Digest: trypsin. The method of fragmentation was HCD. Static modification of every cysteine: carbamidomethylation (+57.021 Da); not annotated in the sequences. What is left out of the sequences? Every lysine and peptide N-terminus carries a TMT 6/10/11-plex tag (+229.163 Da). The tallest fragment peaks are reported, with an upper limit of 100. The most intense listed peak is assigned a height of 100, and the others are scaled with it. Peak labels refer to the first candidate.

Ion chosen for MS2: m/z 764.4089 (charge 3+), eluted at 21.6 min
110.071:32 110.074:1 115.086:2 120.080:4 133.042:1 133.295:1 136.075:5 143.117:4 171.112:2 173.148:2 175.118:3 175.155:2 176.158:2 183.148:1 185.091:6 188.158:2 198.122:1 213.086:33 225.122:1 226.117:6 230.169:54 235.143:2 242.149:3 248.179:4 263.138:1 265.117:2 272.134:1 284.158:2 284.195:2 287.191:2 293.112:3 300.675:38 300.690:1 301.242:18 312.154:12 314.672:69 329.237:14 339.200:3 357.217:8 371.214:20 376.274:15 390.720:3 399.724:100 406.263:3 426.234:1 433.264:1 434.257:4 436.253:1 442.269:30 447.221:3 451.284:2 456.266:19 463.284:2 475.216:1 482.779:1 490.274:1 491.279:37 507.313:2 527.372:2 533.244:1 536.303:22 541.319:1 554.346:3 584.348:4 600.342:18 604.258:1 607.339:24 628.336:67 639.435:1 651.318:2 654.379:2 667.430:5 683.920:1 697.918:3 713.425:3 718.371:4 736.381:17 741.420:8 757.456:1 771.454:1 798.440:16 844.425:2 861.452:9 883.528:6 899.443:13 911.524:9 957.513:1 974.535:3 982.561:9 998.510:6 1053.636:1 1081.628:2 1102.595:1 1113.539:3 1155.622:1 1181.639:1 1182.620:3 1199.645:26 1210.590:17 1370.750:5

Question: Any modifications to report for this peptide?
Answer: No, there is none to report.

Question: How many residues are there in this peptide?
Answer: Peptide length = 17 residues.

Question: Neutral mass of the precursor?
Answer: A neutral mass of 2290.205 Da follows from (m/z − 1.00728) × 3.

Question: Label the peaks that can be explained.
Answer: immonium H (110.07), immonium F (120.08), immonium C(cam) (133.04), immonium Y (136.08), internal IG-CO (143.12), internal IG (171.11), internal PD-CO (185.09), internal PD (213.09), whole tag (230.17), internal VY-CO (235.14), internal GIA (242.15), internal VY (263.14), internal YE-CO (265.12), internal IGI (284.20), b1 (287.19), internal YE (293.11), internal VPD (312.15), b4^2 (314.67), b5^2 (371.21), y1 (376.27), b6-H2O^2 (390.72), b6^2 (399.72), a2 (406.26), b2 (434.26), b7^2 (456.27), a3 (463.28), internal PDVY (475.22), b8-H2O^2 (482.78), b3 (491.28), y2 (536.30), b9^2 (541.32), a4 (600.34), internal PDVYE (604.26), y3 (607.34), b4 (628.34), a5 (713.43), y4-H2O (718.37), y4 (736.38), b5 (741.42), b6 (798.44), a7 (883.53), y5 (899.44), b7 (911.52), b8 (982.56), y6 (998.51), a9 (1053.64), b9 (1081.63), y7 (1113.54), y8 (1210.59)

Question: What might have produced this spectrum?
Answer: GFGHIGIAVPDVYEACK (0.99)

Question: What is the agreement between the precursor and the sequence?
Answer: Against the calculated m/z of 764.4135, the error is -6.0 ppm.